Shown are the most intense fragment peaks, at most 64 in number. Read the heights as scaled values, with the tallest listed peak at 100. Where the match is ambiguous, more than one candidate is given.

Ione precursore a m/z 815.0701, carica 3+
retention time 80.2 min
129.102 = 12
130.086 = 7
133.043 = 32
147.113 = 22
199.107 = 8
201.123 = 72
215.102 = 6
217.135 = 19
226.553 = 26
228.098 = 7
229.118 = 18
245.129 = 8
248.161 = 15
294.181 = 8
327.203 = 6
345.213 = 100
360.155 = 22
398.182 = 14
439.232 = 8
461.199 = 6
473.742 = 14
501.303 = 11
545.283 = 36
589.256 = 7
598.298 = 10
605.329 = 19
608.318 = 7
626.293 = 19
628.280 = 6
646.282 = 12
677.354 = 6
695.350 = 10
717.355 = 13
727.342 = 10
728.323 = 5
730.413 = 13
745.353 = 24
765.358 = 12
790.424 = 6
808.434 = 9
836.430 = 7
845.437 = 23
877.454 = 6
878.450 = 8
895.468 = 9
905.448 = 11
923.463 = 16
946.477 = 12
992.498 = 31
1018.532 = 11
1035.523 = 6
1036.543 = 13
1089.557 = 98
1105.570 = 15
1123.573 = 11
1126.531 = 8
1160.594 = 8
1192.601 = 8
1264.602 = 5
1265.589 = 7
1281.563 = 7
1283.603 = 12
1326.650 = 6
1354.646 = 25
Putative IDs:
1. DLPYHPLSISC[+57.0215]APFDTQGVPTK | confident, 99%
Chemical formula: C110H167N27O34S
Bonds covered: 15 of 21
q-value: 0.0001
From protein: Zn-dependent protease-like protein (Ferpe_1908, H9UEL4)
Location: 271-292
Observed mass: 2442.188 Da
Peak annotations:
mz,ion
129.102,y1-H2O
130.086,y1-NH3
133.043,C(cam) immonium
147.113,y1
199.107,internal-PT
201.123,a2
217.135,internal-PF-CO
229.118,b2
245.129,internal-PF
248.161,y2
327.203,y3-H2O
345.213,y3
360.155,internal-PFD
398.182,internal-PYH
501.303,y5
545.283,y10 2+
598.298,a5
608.318,internal-PYHPL
626.293,b5
646.282,internal-PFDTQG
695.350,internal-PYHPLS
717.355,b13-H2O 2+
730.413,y7
808.434,a7
836.430,b7
845.437,y8
895.468,a8
905.448,b8-H2O
923.463,b8
992.498,y9
1018.532,b9-H2O
1036.543,b9
1089.557,y10
1105.570,b10-H2O
1123.573,b10
1160.594,y11
1265.589,b11-H2O
1283.603,b11
1326.650,a12
1354.646,b12
Probably co-isolated: VDEATC[+57.0215]IGC[+57.0215]GVC[+57.0215]ENLC[+57.0215]PDVFK, 3+, precursor 815.02. Ions: b2 215.102, y2 294.181, y5 605.329, y6 765.358, y7 878.450, y10 1281.563

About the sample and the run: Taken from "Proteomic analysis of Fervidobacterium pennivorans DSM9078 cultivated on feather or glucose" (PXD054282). Derived from Fervidobacterium pennivorans DSM 9078. Proteins were subjected to digestion with trypsin. Measurements were performed with Orbitrap Exploris 480 as the instrument.